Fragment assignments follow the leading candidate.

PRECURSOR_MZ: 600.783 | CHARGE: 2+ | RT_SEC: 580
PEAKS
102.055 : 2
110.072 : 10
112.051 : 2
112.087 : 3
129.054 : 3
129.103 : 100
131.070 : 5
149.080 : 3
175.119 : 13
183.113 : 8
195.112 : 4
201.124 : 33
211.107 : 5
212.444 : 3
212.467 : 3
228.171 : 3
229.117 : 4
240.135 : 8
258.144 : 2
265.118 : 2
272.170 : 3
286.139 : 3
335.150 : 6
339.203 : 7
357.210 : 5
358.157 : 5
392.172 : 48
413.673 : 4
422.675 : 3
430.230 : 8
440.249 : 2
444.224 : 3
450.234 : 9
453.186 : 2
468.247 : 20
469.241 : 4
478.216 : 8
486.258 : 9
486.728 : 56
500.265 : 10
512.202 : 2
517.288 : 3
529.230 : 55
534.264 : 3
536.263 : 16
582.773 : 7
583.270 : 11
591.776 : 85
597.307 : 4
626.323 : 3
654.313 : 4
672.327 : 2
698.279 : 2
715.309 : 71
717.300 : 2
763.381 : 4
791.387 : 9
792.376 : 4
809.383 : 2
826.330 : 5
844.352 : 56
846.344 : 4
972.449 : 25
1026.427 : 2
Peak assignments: a(1) = 102.055, H immonium = 110.072, R-NH3 immonium = 112.087, y(1) = 175.119, a(2) = 201.124, b(2)-H2O = 211.107, internal VK = 228.171, b(2) = 229.117, internal KE-H2O = 240.135, internal KE = 258.144, y(4)²⁺ = 265.118, y(2) = 335.150, b(3)-H2O = 339.203, b(3) = 357.210, y(5)²⁺ = 358.157, y(3) = 392.172, y(6)-H2O²⁺ = 413.673, y(6)²⁺ = 422.675, internal KEW = 444.224, internal EWH = 453.186, b(4)-H2O = 468.247, y(7)-NH3²⁺ = 478.216, b(4) = 486.258, y(7)²⁺ = 486.728, y(4)-NH3 = 512.202, y(4) = 529.230, y(8)²⁺ = 536.263, p-H2O²⁺ = 591.776, b(5)-H2O = 654.313, b(5) = 672.327, y(5)-NH3 = 698.279, y(5) = 715.309, b(6)-H2O = 791.387, b(6)-NH3 = 792.376, b(6) = 809.383, y(6)-H2O = 826.330, y(6) = 844.352, y(7) = 972.449, b(8) = 1026.427
Best candidate: EVKEWHGC[+57.0215]R
Confidence: 99%
PTMs: carbamidomethylation on C8; Monoisotopic mass: 1199.5506 Da; Measured neutral mass: 1199.551 Da; Order taken from the database: none

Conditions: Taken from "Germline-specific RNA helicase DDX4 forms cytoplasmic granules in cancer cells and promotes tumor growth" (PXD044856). Taxonomy: Homo sapiens. Immunoprecipitation with anti-DDX4 or control IgG; peptides separated on a 15 cm C18 nano-column with a 40 min gradient on Easy-nLC1200 coupled to Q Exactive HF, data-dependent top-10 HCD. Experimental condition: treatment: anti-DDX4 immunoprecipitation; extract: immunoprecipitate. Proteins were proteolysed with trypsin. Precursor fragmentation: HCD.